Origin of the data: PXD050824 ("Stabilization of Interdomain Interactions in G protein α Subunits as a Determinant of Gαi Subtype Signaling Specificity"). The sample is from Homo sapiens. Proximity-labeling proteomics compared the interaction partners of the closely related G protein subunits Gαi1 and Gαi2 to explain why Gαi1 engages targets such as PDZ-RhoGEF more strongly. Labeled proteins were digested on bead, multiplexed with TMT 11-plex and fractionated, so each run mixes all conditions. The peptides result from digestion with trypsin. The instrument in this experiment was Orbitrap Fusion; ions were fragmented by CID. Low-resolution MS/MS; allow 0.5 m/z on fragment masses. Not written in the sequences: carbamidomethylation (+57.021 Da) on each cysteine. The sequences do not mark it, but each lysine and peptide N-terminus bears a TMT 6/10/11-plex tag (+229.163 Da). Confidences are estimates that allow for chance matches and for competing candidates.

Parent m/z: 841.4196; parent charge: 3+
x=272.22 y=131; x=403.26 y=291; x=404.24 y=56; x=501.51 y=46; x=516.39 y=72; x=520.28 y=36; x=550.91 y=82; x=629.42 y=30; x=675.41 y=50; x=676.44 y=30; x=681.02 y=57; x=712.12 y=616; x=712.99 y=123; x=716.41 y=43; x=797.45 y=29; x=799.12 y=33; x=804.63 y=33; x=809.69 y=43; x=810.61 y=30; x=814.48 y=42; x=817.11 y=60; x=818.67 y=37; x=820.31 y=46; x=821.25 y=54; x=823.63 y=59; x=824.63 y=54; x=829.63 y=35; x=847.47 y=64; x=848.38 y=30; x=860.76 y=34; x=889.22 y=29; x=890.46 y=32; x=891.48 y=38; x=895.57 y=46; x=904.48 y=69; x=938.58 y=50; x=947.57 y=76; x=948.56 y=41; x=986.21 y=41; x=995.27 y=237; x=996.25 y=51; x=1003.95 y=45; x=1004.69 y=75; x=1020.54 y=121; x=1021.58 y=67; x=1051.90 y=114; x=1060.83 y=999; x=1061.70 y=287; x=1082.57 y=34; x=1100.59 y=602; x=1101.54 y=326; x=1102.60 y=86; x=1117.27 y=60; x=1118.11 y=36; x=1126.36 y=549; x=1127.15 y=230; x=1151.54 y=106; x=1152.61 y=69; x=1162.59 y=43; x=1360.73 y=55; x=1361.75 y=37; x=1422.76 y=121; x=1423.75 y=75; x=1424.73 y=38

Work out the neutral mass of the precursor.
The calculation (m/z − 1.00728) × 3 returns 2521.237 Da.

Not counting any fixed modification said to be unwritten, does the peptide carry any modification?
None.

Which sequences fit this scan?
#1 AESSAGDGPVPYSQGSSSLIMPR (99%)

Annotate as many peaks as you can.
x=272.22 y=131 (y2); x=403.26 y=291 (y3); x=404.24 y=56 (y3+i); x=501.51 y=46 (?); x=516.39 y=72 (y4); x=520.28 y=36 (?); x=550.91 y=82 (b10^2); x=629.42 y=30 (y5); x=675.41 y=50 (b5); x=676.44 y=30 (?); x=681.02 y=57 (b12^2); x=712.12 y=616 (y13^2); x=712.99 y=123 (?); x=716.41 y=43 (y6); x=797.45 y=29 (?); x=799.12 y=33 (?); x=804.63 y=33 (?); x=809.69 y=43 (?); x=810.61 y=30 (?); x=814.48 y=42 (?); x=817.11 y=60 (b15^2); x=818.67 y=37 (?); x=820.31 y=46 (?); x=821.25 y=54 (?); x=823.63 y=59 (?); x=824.63 y=54 (?); x=829.63 y=35 (?); x=847.47 y=64 (b7); x=848.38 y=30 (b7+i); x=860.76 y=34 (?); x=889.22 y=29 (?); x=890.46 y=32 (y8); x=891.48 y=38 (?); x=895.57 y=46 (?); x=904.48 y=69 (b8); x=938.58 y=50 (b18-H2O^2); x=947.57 y=76 (y9); x=948.56 y=41 (y9+i); x=986.21 y=41 (?); x=995.27 y=237 (b19-H2O^2 or y20-NH3^2); x=996.25 y=51 (?); x=1003.95 y=45 (?); x=1004.69 y=75 (?); x=1020.54 y=121 (?); x=1021.58 y=67 (?); x=1051.90 y=114 (b20-H2O^2); x=1060.83 y=999 (b20^2); x=1061.70 y=287 (?); x=1082.57 y=34 (b10-H2O); x=1100.59 y=602 (b10); x=1101.54 y=326 (b10+i); x=1102.60 y=86 (?); x=1117.27 y=60 (?); x=1118.11 y=36 (?); x=1126.36 y=549 (b21^2); x=1127.15 y=230 (?); x=1151.54 y=106 (?); x=1152.61 y=69 (?); x=1162.59 y=43 (y11); x=1360.73 y=55 (b12); x=1361.75 y=37 (b12+i); x=1422.76 y=121 (y13); x=1423.75 y=75 (y13+i); x=1424.73 y=38 (?)

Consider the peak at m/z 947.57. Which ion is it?
The ion at m/z 947.57 is y9, corresponding to the last 9 residues (GSSSLIMPR), charge 1+.

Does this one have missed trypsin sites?
Missed cleavages: none.

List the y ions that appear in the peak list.
y2, y3, y4, y5, y6, y8, y9, y11 and y13.